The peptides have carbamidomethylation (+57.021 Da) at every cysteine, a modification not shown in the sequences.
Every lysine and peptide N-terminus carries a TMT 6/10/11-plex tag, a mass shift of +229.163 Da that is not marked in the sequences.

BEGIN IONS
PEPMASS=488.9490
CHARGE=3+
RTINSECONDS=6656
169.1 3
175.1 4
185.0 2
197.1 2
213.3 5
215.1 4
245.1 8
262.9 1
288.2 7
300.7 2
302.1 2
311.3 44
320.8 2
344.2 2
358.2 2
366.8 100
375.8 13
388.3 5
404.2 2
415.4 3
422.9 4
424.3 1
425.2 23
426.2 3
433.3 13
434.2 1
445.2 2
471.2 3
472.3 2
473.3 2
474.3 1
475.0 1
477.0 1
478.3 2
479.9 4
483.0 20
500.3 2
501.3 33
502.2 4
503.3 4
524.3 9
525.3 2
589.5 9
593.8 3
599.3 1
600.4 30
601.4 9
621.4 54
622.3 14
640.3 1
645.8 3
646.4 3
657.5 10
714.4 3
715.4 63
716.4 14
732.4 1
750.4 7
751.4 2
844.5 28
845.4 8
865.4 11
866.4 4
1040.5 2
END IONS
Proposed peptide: SALVDEPVHIR
Assignment confidence: very strong
Elemental formula: C62[13C]4H110N17[15N]O19
Theoretical neutral mass: 1463.8299 Da
Mass error: -3.2 ppm
Share of listed intensity explained: 85%
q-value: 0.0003
Species: Rattus norvegicus
Observed mass: 1463.825 Da
Termini: one end was not made by the enzyme
Residues whose order the peaks leave open: S1-A2
Matched peaks: 175.1 y1+ | 288.2 y2+ | 425.2 y3+ | 213.3 y3++ | 524.3 y4+ | 621.4 y5+ | 311.3 y5++ | 750.4 y6+ | 375.8 y6++ | 865.4 y7+ | 433.3 y7++ | 388.3 b2+ | 501.3 b3+ | 600.4 b4+ | 715.4 b5+ | 358.2 b5++ | 844.5 b6+ | 422.9 b6++ | 471.2 b7++ | 1040.5 b8+ | 589.5 b9++ | 645.8 b10++ | 366.8 y6-H2O++ | 245.1 y6-H2O+++ or y6-NH3+++ | 426.2 y3+ 13C | 502.2 b3+ 13C | 525.3 y4+ 13C | 601.4 b4+ 13C | 622.3 y5+ 13C | 716.4 b5+ 13C | 751.4 y6+ 13C | 845.4 b6+ 13C | 866.4 y7+ 13C

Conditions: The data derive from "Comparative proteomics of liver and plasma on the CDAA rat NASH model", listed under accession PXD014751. Sample organism: Rattus norvegicus. Sample conditions: strain: Han Wistar (RjHan:WI); time: 12 weeks on diet; diet: CDAA and CSAA animals mixed in one TMT plex. Peptides were produced with trypsin as the protease. Spectra were acquired by CID fragmentation; the instrument was Orbitrap Fusion Lumos. Fragments were measured at unit resolution, so match them within 0.5 m/z.